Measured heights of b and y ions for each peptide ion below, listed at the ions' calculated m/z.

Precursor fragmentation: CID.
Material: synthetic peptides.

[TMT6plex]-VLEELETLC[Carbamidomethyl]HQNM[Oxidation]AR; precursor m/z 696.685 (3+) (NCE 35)
picco 329.239: 20 [b1]
picco 386.680: 20 [y6 2+]
picco 442.323: 30 [b2]
picco 466.695: 30 [y7 2+]
picco 507.234: 40 [y4]
picco 523.237: 30 [y8 2+]
picco 571.365: 70 [b3]
picco 573.761: 60 [y9 2+]
picco 635.293: 70 [y5]
picco 638.282: 20 [y10 2+]
picco 700.408: 40 [b4]
picco 727.382: 30 [b10 2+]
picco 772.352: 80 [y6]
picco 791.411: 80 [b11 2+]
picco 813.492: 70 [b5]
picco 848.432: 30 [b12 2+]
picco 880.409: 20 [y14 2+]
picco 921.950: 30 [b13 2+]
picco 932.383: 70 [y7]
picco 942.535: 100 [b6]
picco 957.469: 40 [b14 2+]
picco 1043.582: 40 [b7]
picco 1045.467: 20 [y8]
picco 1146.514: 10 [y9]
picco 1156.666: 20 [b8]
picco 1316.697: 20 [b9]

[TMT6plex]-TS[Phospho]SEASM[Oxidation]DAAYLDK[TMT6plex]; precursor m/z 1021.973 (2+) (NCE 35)
picco 331.218: 3 [b1]
picco 376.276: 70 [y1]
picco 491.303: 12 [y2]
picco 498.216: 8 [b2]
picco 512.779: 4 [y7 2+]
picco 585.248: 6 [b3]
picco 586.297: 8 [y8 2+]
picco 604.387: 23 [y3]
picco 629.813: 3 [y9 2+]
picco 665.332: 2 [y10 2+]
picco 714.291: 22 [b4]
picco 729.853: 5 [y11 2+]
picco 767.450: 24 [y4]
picco 773.369: 5 [y12 2+]
picco 785.328: 26 [b5]
picco 838.487: 26 [y5]
picco 856.868: 12 [y13 2+]
picco 872.360: 6 [b6]
picco 909.524: 100 [y6]
picco 1024.551: 1 [y7]
picco 1134.422: 45 [b8]
picco 1171.587: 9 [y8]
picco 1205.459: 9 [b9]
picco 1258.619: 16 [y9]
picco 1276.497: 8 [b10]
picco 1329.656: 14 [y10]
picco 1439.560: 6 [b11]
picco 1458.698: 5 [y11]
picco 1545.730: 16 [y12]
picco 1552.644: 12 [b12]
picco 1667.671: 20 [b13]
picco 1712.729: 2 [y13]

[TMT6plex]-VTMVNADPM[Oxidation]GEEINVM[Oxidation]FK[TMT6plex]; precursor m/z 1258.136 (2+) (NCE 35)
picco 376.276: 1 [y1]
picco 430.286: 3 [b2]
picco 523.344: 2 [y2]
picco 561.327: 7 [b3]
picco 660.395: 10 [b4]
picco 670.380: 3 [y3]
picco 769.448: 2 [y4]
picco 774.438: 7 [b5]
picco 845.475: 9 [b6]
picco 883.491: 4 [y5]
picco 960.502: 100 [b7]
picco 996.575: 3 [y6]
picco 1125.618: 3 [y7]
picco 1204.590: 3 [b9]
picco 1311.682: 2 [y9]
picco 1390.654: 2 [b11]
picco 1519.697: 2 [b12]
picco 1555.770: 36 [y11]
picco 1632.781: 2 [b13]
picco 1670.797: 3 [y12]
picco 1741.834: 1 [y13]
picco 1746.824: 1 [b14]
picco 1845.892: 2 [b15]
picco 1855.877: 2 [y14]

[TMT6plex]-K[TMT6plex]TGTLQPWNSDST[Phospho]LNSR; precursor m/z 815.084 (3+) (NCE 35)
picco 262.151: 3 [y2]
picco 344.742: 1 [b2 2+]
picco 373.252: 2 [b3 2+]
picco 376.194: 16 [y3]
picco 423.776: 6 [b4 2+]
picco 480.318: 12 [b5 2+]
picco 489.278: 14 [y4]
picco 537.217: 4 [y9 2+]
picco 544.347: 100 [b6 2+]
picco 587.428: 4 [b1]
picco 592.874: 4 [b7 2+]
picco 630.256: 3 [y10 2+]
picco 670.292: 4 [y5]
picco 678.783: 12 [y11 2+]
picco 685.913: 16 [b8 2+]
picco 688.476: 4 [b2]
picco 742.935: 21 [b9 2+]
picco 745.497: 4 [b3]
picco 757.324: 23 [y6]
picco 786.451: 20 [b10 2+]
picco 799.354: 8 [y13 2+]
picco 843.964: 62 [b11 2+]
picco 846.545: 5 [b4]
picco 872.351: 3 [y7]
picco 878.389: 1 [y15 2+]
picco 887.480: 4 [b12 2+]
picco 928.912: 36 [y16 2+]
picco 959.383: 15 [y8]
picco 977.987: 2 [b13 2+]
picco 1034.529: 3 [b14 2+]
picco 1073.426: 6 [y9]
picco 1087.688: 30 [b6]
picco 1091.551: 6 [b15 2+]
picco 1135.067: 4 [b16 2+]
picco 1259.505: 9 [y10]
picco 1356.558: 12 [y11]